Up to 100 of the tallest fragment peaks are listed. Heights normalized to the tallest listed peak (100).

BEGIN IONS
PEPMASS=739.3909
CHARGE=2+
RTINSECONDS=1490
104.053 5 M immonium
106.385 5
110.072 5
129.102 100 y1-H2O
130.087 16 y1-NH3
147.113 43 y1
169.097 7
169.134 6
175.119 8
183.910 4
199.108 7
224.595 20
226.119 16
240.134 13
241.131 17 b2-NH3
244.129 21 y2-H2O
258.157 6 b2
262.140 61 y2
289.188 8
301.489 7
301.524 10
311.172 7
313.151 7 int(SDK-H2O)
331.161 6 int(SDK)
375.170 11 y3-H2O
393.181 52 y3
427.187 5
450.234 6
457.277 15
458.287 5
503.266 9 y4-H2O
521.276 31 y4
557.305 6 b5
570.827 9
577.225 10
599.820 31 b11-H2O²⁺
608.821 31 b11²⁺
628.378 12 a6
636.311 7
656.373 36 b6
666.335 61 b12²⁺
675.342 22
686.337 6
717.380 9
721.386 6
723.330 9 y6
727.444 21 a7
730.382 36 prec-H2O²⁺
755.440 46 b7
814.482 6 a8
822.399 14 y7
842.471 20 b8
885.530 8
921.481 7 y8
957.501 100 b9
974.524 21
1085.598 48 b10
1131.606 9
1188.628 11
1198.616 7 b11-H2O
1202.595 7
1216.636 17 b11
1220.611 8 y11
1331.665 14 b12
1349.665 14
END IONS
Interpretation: TREGLVVSDKMDK
P(correct): 99%
Other possibilities: nothing close
Formula: C61H108N18O22S; Calculated mass: 1476.7606 Da; Precursor error: +4.5 ppm; Share of listed intensity explained: 76%; Bond coverage: 9 of 12; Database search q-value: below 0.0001; Source protein: Small ribosomal subunit protein uS17 (rpsQ, A0ABY6ID45); Position in protein: 18-30; Species: Streptomyces peucetius; Stretches of unproven order: T1-R2, E3-L5

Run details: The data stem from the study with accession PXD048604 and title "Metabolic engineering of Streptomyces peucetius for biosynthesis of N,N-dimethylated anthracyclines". The sample was prepared from Streptomyces peucetius subsp. caesius. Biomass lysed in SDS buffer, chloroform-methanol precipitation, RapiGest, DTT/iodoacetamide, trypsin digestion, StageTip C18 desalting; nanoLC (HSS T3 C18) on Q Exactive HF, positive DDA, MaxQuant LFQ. enzyme=trypsin. Peptides were fragmented with HCD and the spectra were recorded on Q Exactive HF.